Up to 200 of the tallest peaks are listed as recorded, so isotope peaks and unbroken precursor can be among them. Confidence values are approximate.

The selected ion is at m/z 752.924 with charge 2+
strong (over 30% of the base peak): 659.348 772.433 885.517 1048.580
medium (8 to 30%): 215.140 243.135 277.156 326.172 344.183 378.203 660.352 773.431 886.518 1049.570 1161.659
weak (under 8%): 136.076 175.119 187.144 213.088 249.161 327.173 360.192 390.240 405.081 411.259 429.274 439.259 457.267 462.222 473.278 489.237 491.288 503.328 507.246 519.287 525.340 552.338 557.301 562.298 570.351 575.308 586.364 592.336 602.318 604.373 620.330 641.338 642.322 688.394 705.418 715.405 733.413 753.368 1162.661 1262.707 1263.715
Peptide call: LETLYLLPASQTR
How sure: near certain, 99%
Chemical formula: C68H113N17O21 | Calculated mass: 1503.8297 Da | Share of listed intensity explained: 89% | Backbone bonds with an ion: 8 of 12 | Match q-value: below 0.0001 | Organism: Brucella abortus | Neutral mass: 1503.833 Da | Order not fixed by the main ion series: L1-E2, A9-T12
Fragment ions: [(659.35, "y6+"), (885.52, "y8+"), (1048.58, "y9+"), (772.43, "y7+"), (326.17, "b3-H2O+"), (660.35, "y6+ iso1"), (243.14, "b2+"), (344.18, "b3+"), (215.14, "a2+"), (886.52, "y8+ iso1"), (277.16, "internal LY"), (773.43, "y7+ iso1"), (1161.66, "y10+"), (378.20, "y7-NH3++"), (1262.71, "y11+"), (602.32, "b5-H2O+"), (642.32, "y6-NH3+"), (715.41, "b6-H2O+"), (439.26, "b4-H2O+"), (136.08, "Y immonium"), (390.24, "internal LYL"), (620.33, "b5+"), (1263.72, "y11+ iso1"), (249.16, "internal LY-CO"), (491.29, "internal TLYL"), (733.41, "b6+"), (1162.66, "y10+ iso1"), (175.12, "y1+"), (592.34, "a5+"), (641.34, "y6-H2O+"), (457.27, "b4+"), (327.17, "b3-H2O+ iso1"), (429.27, "a4+"), (507.25, "internal ETLY"), (562.30, "y5+"), (705.42, "a6+")]

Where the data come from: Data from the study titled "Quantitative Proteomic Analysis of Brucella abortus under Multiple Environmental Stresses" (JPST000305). The material is from Brucella abortus. Digestion protease: trypsin. Data were collected on Q Exactive.